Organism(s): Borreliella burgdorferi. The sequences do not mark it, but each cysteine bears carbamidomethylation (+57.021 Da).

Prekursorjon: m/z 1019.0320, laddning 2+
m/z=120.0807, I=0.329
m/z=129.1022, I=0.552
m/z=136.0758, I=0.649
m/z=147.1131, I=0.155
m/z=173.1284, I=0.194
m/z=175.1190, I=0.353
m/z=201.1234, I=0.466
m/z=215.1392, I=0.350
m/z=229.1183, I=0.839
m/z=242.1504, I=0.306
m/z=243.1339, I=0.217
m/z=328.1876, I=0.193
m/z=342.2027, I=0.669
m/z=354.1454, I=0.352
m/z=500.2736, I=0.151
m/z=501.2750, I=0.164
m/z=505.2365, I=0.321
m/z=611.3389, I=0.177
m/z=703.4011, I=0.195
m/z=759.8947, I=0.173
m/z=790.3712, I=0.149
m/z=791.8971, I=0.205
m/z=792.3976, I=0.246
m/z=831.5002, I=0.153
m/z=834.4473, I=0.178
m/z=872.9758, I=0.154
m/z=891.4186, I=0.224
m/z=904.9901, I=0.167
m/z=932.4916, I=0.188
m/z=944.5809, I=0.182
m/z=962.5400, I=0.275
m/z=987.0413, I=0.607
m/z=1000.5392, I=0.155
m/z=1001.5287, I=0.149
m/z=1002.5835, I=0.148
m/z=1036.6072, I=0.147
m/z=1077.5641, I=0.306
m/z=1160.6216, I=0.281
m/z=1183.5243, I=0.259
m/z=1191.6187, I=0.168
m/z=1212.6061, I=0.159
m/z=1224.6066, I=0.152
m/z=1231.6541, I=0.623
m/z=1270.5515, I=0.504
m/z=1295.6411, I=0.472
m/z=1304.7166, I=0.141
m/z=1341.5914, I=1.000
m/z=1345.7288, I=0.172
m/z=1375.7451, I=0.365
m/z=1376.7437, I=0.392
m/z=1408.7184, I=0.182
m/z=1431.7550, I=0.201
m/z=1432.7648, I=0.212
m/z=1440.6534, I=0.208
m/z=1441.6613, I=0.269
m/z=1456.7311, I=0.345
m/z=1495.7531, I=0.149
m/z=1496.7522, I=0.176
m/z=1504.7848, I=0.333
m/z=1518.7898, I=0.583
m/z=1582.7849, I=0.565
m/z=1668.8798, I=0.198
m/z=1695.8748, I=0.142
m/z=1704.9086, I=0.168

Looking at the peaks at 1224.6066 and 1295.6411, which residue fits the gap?
The gap is 71.0345, which matches alanine (A), residue mass 71.0371.

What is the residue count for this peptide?
Number of residues: 18.

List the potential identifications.
VELISSIAM[Oxidation]DKNVEFAVR [0.90]

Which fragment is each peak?
120.0807 → imm F
175.1190 → y1
201.1234 → a2
229.1183 → b2
342.2027 → b3
611.3389 → b6-H2O
759.8947 → y14-CH4SO++
791.8971 → y14++
792.3976 → y14++ isotope
834.4473 → y7
872.9758 → y16-CH4SO++
904.9901 → y16++
962.5400 → y8
987.0413 → precursor-CH4SO++
1077.5641 → y9
1160.6216 → y10-CH4SO
1224.6066 → y10
1231.6541 → y11-CH4SO
1295.6411 → y11
1408.7184 → y12
1431.7550 → y13-CH4SO
1432.7648 → y13-CH4SO isotope
1495.7531 → y13
1496.7522 → y13 isotope
1518.7898 → y14-CH4SO
1582.7849 → y14
1695.8748 → y15

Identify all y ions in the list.
y1, y7, y8, y9, y10, y11, y12, y13, y14, y15 and y16.

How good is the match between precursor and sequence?
The deviation from the calculated m/z of 1019.0379 is -5.8 ppm.

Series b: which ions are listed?
b2 and b3.